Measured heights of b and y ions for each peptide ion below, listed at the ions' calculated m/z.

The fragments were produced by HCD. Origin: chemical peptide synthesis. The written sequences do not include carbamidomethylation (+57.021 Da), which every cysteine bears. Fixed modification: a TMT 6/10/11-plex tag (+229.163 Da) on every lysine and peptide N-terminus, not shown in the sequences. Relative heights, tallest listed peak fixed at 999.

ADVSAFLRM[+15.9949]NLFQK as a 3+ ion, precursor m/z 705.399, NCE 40
301.207	260	b1
326.205	20	y3^2
376.276	609	y1
416.234	999	b2
504.334	490	y2
515.303	270	b3
545.316	180	b8^2
602.335	330	b4
651.403	559	y3
673.372	829	b5
721.413	10	y9^2
732.398	10	b11^2
764.487	180	y4
820.440	809	b6
849.982	20	y12^2
869.961	20	b13^2
878.530	210	y5
933.524	360	b7
1089.625	30	b8
1294.750	10	y8
1463.788	20	b11

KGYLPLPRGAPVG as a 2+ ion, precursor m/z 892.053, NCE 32
175.108	40	y2
272.160	719	y3
343.198	80	y4
400.219	50	y5
565.871	639	b6^2
587.428	919	b1
614.397	50	b7^2
644.450	260	b2
653.373	509	y7
692.447	490	b8^2
720.958	100	b9^2
756.477	310	b10^2
766.457	140	y8
805.003	160	b11^2
807.513	619	b3
854.537	170	b12^2
863.510	999	y9
920.597	929	b4
976.594	270	y10
1017.650	50	b5
1130.734	490	b6
1139.657	70	y11
1196.679	549	y12

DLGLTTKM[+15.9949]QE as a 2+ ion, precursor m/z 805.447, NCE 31
345.197	749	b1
458.281	500	b2
515.303	250	b3
594.374	500	b7^2
628.387	250	b4
667.891	250	b8^2
731.921	999	b9^2

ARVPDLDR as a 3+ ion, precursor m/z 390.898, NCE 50
175.119	999	y1
229.158	260	b2^2
278.692	10	b3^2
290.146	90	y2
301.207	380	b1
327.218	20	b4^2
384.732	40	b5^2
403.230	260	y3
457.308	20	b2
518.257	90	y4
615.310	70	y5

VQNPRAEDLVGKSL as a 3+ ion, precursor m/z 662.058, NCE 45
132.102	40	y1
219.134	60	y2
329.239	749	b1
412.751	230	b5^2
448.269	20	b6^2
457.297	839	b2
512.790	150	b7^2
570.304	899	b8^2
571.340	999	b3
576.392	110	y3
626.846	80	b9^2
633.413	619	y4
668.393	70	b4
676.380	40	b10^2
704.891	20	b11^2
707.417	40	y11^2
732.482	320	y5
824.494	20	b5
828.468	20	y13^2
845.566	180	y6
960.593	60	y7
1024.574	30	b7
1089.635	40	y8
1139.601	200	b8
1160.672	50	y9
1252.685	50	b9
1351.753	20	b10
1408.775	30	b11

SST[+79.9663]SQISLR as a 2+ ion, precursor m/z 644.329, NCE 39
175.119	999	y1
288.203	140	y2
317.202	300	b1
375.235	220	y3
404.234	150	b2
488.319	130	y4
585.248	30	b3
616.378	80	y5
703.410	470	y6
800.339	80	b5
913.423	20	b6

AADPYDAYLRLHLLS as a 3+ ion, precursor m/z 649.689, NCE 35
110.071	380	immonium H
219.134	90	y2
301.207	60	b1
372.244	70	b2
469.277	20	y4
487.271	999	b3
543.327	20	y9^2
584.324	280	b4
683.354	320	b10^2
730.898	30	y12^2
738.462	50	y6
739.896	599	b11^2
747.387	40	b5
808.425	839	b12^2
851.546	60	y7
862.414	160	b6
864.967	90	b13^2
933.452	70	b7
1014.609	50	y8
1085.647	50	y9
1096.515	20	b8
1200.674	50	y10

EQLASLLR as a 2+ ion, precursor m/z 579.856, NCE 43
175.119	999	y1
288.203	70	y2
359.213	310	b1
401.287	50	y3
487.271	500	b2
488.319	40	y4
559.356	110	y5
600.355	400	b3
671.393	460	b4
758.425	649	b5
800.499	220	y7
871.509	150	b6

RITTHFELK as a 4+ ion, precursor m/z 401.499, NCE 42
193.639	110	b1^2
300.705	40	b3^2
351.229	180	b4^2
376.276	999	y1
386.271	120	b1
419.758	470	b5^2
489.360	609	y2
493.293	30	b6^2
499.355	20	b2
557.814	20	b7^2
600.403	180	b3
618.402	160	y3
701.451	200	b4
765.471	20	y4
838.510	40	b5